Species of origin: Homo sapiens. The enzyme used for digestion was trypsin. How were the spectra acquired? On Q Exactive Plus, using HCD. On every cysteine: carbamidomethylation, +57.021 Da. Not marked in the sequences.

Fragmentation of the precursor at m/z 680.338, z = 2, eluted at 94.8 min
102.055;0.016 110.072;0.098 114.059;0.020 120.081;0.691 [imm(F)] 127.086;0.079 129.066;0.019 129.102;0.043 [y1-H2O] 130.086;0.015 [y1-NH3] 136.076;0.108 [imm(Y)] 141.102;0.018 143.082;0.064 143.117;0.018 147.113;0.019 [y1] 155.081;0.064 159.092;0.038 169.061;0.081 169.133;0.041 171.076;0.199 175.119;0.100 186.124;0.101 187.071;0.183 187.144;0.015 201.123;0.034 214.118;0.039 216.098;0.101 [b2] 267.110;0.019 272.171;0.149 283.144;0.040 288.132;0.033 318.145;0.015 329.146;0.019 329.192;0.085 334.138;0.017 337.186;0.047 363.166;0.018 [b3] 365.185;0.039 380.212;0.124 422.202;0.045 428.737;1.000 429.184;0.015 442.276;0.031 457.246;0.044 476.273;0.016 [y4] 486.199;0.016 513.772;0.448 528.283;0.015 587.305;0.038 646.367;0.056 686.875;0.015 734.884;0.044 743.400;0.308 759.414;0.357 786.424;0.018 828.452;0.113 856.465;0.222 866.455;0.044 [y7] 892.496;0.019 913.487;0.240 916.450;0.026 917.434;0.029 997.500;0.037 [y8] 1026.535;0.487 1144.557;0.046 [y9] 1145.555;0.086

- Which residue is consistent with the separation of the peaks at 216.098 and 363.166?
  Taking the difference yields 147.068, in agreement with phenylalanine (F), residue mass 147.068.

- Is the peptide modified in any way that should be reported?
  The answer is no.

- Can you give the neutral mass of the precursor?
  The value is 1358.661 Da, the product of (m/z − 1.00728) and 2.

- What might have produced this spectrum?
  TNFMYQVDTLK
Match confidence: 0.90

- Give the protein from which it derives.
  Leucine-rich repeat flightless-interacting protein 1 (LRRFIP1, Q32MZ4), residues 186 to 196.

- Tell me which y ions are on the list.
  y1, y4, y7, y8 and y9.

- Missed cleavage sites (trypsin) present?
  Missed sites: 0.

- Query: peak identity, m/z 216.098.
  At m/z 216.098: b2, corresponding to the first 2 residues (TN), charge 1+.